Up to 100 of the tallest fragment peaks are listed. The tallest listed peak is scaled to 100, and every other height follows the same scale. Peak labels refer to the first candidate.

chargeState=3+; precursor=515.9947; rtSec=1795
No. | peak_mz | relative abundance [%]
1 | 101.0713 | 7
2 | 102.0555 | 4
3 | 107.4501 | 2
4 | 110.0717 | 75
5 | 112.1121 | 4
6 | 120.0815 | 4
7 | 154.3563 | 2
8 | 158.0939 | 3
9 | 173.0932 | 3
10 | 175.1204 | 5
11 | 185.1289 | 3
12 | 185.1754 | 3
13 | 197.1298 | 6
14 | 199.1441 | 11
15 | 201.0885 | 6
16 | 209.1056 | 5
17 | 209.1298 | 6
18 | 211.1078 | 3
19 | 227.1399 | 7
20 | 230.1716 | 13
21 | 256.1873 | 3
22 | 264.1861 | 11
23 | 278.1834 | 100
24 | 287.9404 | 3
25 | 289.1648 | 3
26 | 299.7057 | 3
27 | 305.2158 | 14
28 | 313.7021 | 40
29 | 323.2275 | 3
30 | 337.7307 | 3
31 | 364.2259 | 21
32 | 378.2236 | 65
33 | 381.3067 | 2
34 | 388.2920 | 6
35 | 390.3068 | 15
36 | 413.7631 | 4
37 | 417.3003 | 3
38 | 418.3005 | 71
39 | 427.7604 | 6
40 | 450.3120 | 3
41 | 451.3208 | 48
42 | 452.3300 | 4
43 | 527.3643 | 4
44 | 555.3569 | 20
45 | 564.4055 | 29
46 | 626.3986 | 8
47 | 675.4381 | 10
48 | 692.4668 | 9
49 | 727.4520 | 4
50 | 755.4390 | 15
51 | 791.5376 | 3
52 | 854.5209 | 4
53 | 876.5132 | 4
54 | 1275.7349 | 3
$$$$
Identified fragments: 451.3208 y1 +K[TMTpro] | 564.4055 y2 +L | 692.4668 y3 +Q | 791.5376 y4 +V | 418.3005 b1 +[TMTpro]-I | 555.3569 b2 +H | 278.1834 b2^2+ | 626.3986 b3 +A | 313.7021 b3^2+ | 755.4390 b4 +E | 378.2236 b4^2+ | 854.5209 b5 +V | 427.7604 b5^2+ | 675.4381 y3-NH3 | 390.3068 a1 | 527.3643 a2 | 173.0932 int. AE-CO | 201.0885 int. AE | 209.1056 int. HA | 101.0713 imm(Q) | 102.0555 imm(E) | 110.0717 imm(H) | 305.2158 tag ion
Suggested sequence: [TMTpro]-IHAEVQLK[TMTpro] (0.99)
PTMs: a TMTpro tag on the N-terminus and a TMTpro tag on K8; Formula: C58[13C]14H122N14[15N]4O18; Precursor mass error: +5.6 ppm; Intensity explained: 78%; Source protein: WASH complex subunit 4 (Washc4, Q3UMB9); Location: 22-29; Protein's organism: Mus musculus; Precursor neutral mass: 1544.962 Da; Residues whose order the peaks leave open: none

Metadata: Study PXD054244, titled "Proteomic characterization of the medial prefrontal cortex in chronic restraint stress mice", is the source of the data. The biological source of the sample is Mus musculus. Conditions of this sample: material: medial prefrontal cortex. Protein digestion was performed with trypsin. Instrument for these spectra: Orbitrap Fusion Lumos.